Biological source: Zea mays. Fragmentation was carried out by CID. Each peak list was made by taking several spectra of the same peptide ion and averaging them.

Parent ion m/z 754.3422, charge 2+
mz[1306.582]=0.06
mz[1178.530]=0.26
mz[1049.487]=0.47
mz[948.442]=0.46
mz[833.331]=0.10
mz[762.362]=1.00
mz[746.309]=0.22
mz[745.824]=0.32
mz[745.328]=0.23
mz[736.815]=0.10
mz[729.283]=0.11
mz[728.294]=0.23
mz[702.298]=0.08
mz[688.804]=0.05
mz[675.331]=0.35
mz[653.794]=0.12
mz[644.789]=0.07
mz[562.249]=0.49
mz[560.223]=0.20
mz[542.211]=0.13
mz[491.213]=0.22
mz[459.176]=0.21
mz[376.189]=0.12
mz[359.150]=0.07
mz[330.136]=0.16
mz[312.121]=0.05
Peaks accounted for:
y3 +NSR	376.189
y4 +D	491.213
y5 +A	562.249
y6 +L	675.331
y7 +S	762.362
y8 +W	948.442
y9 +T	1049.487
y10 +E	1178.530
y11 +Q	1306.582
y11 2+	653.794
b3 +NSQ	330.136
b4 +E	459.176
b5 +T	560.223
b7 +WS	833.331
y11-H2O 2+	644.789
y12-NH3 2+	688.804
b5-H2O	542.211
b6-H2O	728.294
p-H2O 2+	745.328
p-NH3 2+	745.824
int QET	359.150
Possible peptides: {"NSQETWSLADNSR": "99%"}
Modifications: none
Elemental formula: C61H94N20O25
Intensity explained: 90%
Backbone bonds with an ion: 9 of 12
Residues the ladder does not order: N1-S2, N11-R13